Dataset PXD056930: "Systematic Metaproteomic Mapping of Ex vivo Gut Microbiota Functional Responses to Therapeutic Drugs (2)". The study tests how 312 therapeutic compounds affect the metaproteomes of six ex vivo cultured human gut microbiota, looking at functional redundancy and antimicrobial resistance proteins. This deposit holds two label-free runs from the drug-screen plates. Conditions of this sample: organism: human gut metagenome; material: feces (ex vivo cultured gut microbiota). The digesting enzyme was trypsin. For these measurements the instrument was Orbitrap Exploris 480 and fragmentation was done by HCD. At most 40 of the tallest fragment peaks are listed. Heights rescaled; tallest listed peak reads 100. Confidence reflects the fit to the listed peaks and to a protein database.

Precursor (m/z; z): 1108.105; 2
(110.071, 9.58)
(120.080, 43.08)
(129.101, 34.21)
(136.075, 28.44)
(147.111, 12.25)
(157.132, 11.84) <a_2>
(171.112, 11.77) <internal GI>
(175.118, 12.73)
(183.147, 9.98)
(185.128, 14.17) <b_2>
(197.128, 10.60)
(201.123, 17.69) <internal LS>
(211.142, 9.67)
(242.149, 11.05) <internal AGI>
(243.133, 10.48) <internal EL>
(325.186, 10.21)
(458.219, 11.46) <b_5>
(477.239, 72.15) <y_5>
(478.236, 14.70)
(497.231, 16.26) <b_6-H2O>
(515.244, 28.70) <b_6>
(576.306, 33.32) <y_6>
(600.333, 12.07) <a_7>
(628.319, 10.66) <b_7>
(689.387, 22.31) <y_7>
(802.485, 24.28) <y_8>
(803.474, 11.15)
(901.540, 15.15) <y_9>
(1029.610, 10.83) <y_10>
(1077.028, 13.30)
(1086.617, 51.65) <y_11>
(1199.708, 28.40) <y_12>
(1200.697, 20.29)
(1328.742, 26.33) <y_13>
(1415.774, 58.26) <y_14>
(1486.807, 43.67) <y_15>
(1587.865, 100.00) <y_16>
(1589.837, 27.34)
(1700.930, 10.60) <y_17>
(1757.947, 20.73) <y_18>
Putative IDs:
1) ALSDAGITASELGQVLLVGGSSR(+14.02), probability 45%
Precursor neutral mass: 2214.195 Da